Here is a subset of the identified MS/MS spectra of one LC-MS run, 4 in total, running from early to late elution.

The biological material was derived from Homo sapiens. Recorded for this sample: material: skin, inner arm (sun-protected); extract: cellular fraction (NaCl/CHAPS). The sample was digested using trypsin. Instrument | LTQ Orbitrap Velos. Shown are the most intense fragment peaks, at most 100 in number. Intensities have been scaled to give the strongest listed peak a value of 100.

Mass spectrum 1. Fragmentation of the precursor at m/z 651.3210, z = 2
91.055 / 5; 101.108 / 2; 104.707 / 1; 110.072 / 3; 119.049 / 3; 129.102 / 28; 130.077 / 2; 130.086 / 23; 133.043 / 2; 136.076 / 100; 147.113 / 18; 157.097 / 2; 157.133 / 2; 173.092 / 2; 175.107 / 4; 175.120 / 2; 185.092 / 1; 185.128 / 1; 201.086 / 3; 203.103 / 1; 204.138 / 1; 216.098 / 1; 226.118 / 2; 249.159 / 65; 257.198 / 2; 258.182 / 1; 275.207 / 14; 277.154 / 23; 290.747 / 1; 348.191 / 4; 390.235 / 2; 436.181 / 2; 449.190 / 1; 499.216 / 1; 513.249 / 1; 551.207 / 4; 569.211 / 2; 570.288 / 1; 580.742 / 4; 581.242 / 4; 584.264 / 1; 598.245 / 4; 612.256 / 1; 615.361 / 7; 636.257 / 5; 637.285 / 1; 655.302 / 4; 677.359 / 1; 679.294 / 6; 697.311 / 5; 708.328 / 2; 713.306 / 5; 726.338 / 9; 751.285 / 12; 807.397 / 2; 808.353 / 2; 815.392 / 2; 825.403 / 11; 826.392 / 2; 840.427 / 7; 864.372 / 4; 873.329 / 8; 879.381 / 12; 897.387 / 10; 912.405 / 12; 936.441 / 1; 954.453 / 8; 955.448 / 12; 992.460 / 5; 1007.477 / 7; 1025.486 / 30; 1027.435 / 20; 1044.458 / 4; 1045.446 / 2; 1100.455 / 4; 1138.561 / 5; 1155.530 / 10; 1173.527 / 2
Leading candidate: YLAEVAAGDDKK and a sodium ion in place of a proton (+21.982 Da), position not fixed by the fragments
Confidence: 0.90
Measured neutral mass: 1300.627 Da
Fragment assignments: immonium K at 101.108; y1-H2O at 129.102; y1-NH3 at 130.086; immonium Y at 136.076; y1 at 147.113; LA-CO internal at 157.133; AE-CO internal at 173.092; LA internal at 185.128; AE internal at 201.086; a2 at 249.159; y2-H2O at 257.198; y2-NH3 at 258.182; y2 at 275.207; b2 at 277.154; b3 at 348.191; y3 at 390.235; y10++ at 513.249; y5 at 584.264; y6-H2O at 637.285; y6 at 655.302; y7-H2O at 708.328; y7 at 726.338; y8-H2O at 807.397; y8 at 825.403; b9 at 912.405; y9-H2O at 936.441; y9 at 954.453; y10-H2O at 1007.477; y10 at 1025.486; b10 at 1027.435; y11 at 1138.561; b11 at 1155.530

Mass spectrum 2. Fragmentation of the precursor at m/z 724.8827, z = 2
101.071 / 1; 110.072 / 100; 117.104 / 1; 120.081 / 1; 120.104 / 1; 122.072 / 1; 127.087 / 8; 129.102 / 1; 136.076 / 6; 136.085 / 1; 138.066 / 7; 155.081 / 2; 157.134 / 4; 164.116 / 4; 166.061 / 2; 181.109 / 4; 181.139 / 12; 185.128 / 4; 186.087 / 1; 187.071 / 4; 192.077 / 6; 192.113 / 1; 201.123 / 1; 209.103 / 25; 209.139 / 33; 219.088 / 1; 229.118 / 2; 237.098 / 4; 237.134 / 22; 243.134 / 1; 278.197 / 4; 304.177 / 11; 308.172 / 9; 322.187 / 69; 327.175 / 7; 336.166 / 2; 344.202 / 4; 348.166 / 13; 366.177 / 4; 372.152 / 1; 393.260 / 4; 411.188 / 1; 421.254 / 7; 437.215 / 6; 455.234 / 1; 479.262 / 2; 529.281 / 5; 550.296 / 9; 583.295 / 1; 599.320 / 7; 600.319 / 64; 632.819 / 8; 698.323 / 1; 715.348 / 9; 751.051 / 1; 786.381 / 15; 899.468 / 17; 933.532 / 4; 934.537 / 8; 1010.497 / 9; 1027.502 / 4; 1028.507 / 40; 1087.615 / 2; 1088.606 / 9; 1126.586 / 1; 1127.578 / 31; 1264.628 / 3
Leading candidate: IAHVELADAGQYR[Label:13C(6)]
Confidence: 0.99
Theoretical neutral mass: 1447.7515 Da
Bonds covered: 10 of 12
Measured neutral mass: 1447.751 Da
Fragment assignments: immonium Q at 101.071; immonium H at 110.072; immonium Y at 136.076; a2 at 157.134; AH-CO internal at 181.109; y1 at 181.139; b2 at 185.128; GQ internal at 186.087; AD internal at 187.071; VE-CO internal at 201.123; AH internal at 209.103; HV-CO internal at 209.139; VE internal at 229.118; HV internal at 237.134; EL internal at 243.134; b3-H2O at 304.177; AHV internal at 308.172; b3 at 322.187; y2-NH3 at 327.175; y2 at 344.202; HVE-H2O internal at 348.166; HVE internal at 366.177; DAGQ internal at 372.152; a4 at 393.260; b4 at 421.254; AHVE internal at 437.215; y3-NH3 at 455.234; HVEL internal at 479.262; y4 at 529.281; b5 at 550.296; y5-NH3 at 583.295; y5 at 600.319; y11++ at 632.819; y6-NH3 at 698.323; y6 at 715.348; y7 at 786.381; y8 at 899.468; y9-H2O at 1010.497; y9 at 1028.507; y10 at 1127.578; y11 at 1264.628

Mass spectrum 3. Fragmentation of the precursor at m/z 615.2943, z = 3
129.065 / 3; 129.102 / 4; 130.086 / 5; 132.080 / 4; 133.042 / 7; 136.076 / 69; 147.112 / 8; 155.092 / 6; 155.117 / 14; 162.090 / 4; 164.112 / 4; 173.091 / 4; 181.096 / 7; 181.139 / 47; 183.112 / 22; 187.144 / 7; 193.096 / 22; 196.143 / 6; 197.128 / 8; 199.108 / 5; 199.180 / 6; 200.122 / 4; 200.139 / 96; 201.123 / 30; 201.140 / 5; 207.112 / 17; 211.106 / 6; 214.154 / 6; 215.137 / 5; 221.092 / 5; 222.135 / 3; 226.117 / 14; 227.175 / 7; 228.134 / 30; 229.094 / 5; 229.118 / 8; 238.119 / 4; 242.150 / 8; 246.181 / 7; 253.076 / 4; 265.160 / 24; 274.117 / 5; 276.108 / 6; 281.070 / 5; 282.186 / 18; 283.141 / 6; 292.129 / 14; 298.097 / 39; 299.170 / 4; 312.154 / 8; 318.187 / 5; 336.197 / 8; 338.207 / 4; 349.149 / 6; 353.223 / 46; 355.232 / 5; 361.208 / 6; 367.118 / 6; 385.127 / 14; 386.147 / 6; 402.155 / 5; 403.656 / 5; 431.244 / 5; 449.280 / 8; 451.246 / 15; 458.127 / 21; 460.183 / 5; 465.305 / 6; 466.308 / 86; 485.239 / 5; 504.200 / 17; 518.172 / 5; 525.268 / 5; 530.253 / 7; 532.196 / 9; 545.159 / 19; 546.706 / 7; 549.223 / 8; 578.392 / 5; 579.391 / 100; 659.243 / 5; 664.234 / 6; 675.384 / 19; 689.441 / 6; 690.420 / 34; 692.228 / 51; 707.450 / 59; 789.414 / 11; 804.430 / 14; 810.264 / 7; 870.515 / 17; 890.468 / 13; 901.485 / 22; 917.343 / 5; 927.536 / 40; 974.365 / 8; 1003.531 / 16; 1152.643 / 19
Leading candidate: FSC[Carbamidomethyl]HC[Carbamidomethyl]PQGYQLLATR[Label:13C(6)]
Confidence: 0.99
Theoretical neutral mass: 1842.8601 Da
Bonds covered: 10 of 14
Measured neutral mass: 1842.861 Da
Fragment assignments: immonium C(cam) at 133.042; immonium Y at 136.076; y1-NH3 at 164.112; AT internal at 173.091; y1 at 181.139; GY-CO internal at 193.096; LL-CO internal at 199.180; a2 at 207.112; QL-CO internal at 214.154; GY internal at 221.092; PQ internal at 226.117; LL internal at 227.175; QL internal at 242.150; y2-NH3 at 265.160; y2 at 282.186; PQG internal at 283.141; YQ internal at 292.129; C[Carbamidomethyl]H internal at 298.097; y3-NH3 at 336.197; QGY internal at 349.149; y3 at 353.223; QLL internal at 355.232; SC[Carbamidomethyl]H-H2O internal at 367.118; SC[Carbamidomethyl]H internal at 385.127; C[Carbamidomethyl]PQ internal at 386.147; y4-NH3 at 449.280; C[Carbamidomethyl]HC[Carbamidomethyl] internal at 458.127; y4 at 466.308; a4 at 504.200; b4 at 532.196; SC[Carbamidomethyl]HC[Carbamidomethyl] internal at 545.159; y5 at 579.391; a5 at 664.234; y6-H2O at 689.441; y6-NH3 at 690.420; b5 at 692.228; y6 at 707.450; y7 at 870.515; b7 at 917.343; y8 at 927.536; b8 at 974.365; y10 at 1152.643

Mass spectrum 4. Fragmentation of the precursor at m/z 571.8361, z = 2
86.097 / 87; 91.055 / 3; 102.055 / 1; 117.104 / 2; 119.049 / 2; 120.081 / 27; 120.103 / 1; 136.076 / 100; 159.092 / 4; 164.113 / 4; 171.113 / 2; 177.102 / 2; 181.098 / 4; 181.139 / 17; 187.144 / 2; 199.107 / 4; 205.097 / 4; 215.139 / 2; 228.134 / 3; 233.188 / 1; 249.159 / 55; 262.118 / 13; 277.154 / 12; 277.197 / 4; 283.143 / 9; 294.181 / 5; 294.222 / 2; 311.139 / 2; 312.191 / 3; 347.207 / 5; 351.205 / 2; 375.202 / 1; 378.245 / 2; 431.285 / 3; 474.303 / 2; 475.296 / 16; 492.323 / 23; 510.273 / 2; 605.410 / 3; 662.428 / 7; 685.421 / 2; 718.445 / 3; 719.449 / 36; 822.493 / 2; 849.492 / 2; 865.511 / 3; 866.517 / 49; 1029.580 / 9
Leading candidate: IYFGGLPTLR[Label:13C(6)]
Confidence: 0.99
Theoretical neutral mass: 1141.6591 Da
Bonds covered: 8 of 9
Measured neutral mass: 1141.658 Da
Fragment assignments: immonium L/I at 86.097; immonium F at 120.081; immonium Y at 136.076; y1-NH3 at 164.113; GL internal at 171.113; FG-CO internal at 177.102; PT-H2O internal at 181.098; y1 at 181.139; TL-CO internal at 187.144; PT internal at 199.107; FG internal at 205.097; TL internal at 215.139; GGL internal at 228.134; a2 at 249.159; FGG internal at 262.118; b2 at 277.154; y2-NH3 at 277.197; YF-CO internal at 283.143; LPT-H2O internal at 294.181; y2 at 294.222; YF internal at 311.139; LPT internal at 312.191; FGGL internal at 375.202; y3-NH3 at 378.245; y4-NH3 at 475.296; y4 at 492.323; y5 at 605.410; y6 at 662.428; y7 at 719.449; y8-NH3 at 849.492; y8 at 866.517; y9 at 1029.580